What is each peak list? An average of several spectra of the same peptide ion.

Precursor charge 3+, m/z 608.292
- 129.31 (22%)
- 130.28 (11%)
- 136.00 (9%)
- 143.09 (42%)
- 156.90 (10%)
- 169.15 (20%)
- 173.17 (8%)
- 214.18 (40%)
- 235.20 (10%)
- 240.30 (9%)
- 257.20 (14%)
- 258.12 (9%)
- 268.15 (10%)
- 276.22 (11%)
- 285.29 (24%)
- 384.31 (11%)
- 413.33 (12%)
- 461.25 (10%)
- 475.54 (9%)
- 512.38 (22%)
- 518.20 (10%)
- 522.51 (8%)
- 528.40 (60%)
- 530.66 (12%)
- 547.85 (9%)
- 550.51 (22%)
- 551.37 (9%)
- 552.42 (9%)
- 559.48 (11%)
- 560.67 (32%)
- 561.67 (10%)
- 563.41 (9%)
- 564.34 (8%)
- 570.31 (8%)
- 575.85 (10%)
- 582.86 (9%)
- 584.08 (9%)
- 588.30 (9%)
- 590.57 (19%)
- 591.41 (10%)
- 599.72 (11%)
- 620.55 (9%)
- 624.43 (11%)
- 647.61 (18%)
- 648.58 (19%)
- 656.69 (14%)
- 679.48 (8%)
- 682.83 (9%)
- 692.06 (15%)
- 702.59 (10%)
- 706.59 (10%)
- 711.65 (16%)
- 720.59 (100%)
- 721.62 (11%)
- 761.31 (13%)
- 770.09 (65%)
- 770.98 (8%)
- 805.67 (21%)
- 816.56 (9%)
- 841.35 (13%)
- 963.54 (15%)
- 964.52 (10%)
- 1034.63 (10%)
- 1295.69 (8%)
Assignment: AAAAVGSGGFAFHEHHEK (confident, 99%)
Monoisotopic mass: 1821.8547 Da
Labelled peaks: y2 276.22, y3 413.33, y4 550.51, y5 679.48, y6 816.56, y7 963.54, y8 1034.63, y11 1295.69, y11++ 648.58, y12++ 692.06, y13++ 720.59, y14++ 770.09, y15++ 805.67, b2 143.09, b3 214.18, b4 285.29, b5 384.31, b7 528.40, b9-H2O 624.43, y4 iso1 551.37, y7 iso1 964.52

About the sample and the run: The sample was obtained from Zea mays. Fragmentation method: HCD. MS2 resolution: low (0.5 m/z tolerance).